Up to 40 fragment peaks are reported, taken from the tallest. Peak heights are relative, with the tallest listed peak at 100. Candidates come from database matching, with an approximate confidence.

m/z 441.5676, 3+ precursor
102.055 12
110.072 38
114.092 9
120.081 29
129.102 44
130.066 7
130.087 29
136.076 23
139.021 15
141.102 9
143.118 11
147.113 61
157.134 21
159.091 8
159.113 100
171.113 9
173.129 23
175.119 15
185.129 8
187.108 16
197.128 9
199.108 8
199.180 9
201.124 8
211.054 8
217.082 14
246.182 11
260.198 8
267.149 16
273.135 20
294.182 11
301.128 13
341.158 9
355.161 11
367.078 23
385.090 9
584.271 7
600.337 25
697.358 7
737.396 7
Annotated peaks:
  147.113 y1
  246.182 y2
  600.337 y5
  737.396 y6
  187.108 b2
  129.102 y1-H2O
  130.087 y1-NH3
  159.113 a2
  273.135 int NW-CO
  301.128 int NW
  355.161 int PQE
  102.055 imm. E
  110.072 imm. H
  159.091 imm. W
Sequences that fit:
1. SVNWVHPQEVK (confidence 99%)
Modifications: none
Molecular formula: C60H91N17O17
Theoretical neutral mass: 1321.6779 Da
Precursor error: +2.3 ppm
Explained intensity: 55%
Backbone bonds with an ion: 5 of 10
From protein: Phosphatidylinositol 3-kinase catalytic subunit type 3 (vps-34, Q9TXI7)
Position in protein: 356-366
Taxon: Caenorhabditis elegans

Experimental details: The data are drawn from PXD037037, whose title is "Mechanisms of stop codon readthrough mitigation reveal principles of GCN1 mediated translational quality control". Species listed for the study: Caenorhabditis elegans and Homo sapiens. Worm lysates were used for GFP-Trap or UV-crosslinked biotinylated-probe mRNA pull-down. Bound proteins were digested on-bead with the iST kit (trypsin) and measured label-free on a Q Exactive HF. Cleaved with trypsin. Spectra from Q Exactive HF, fragmentation method HCD.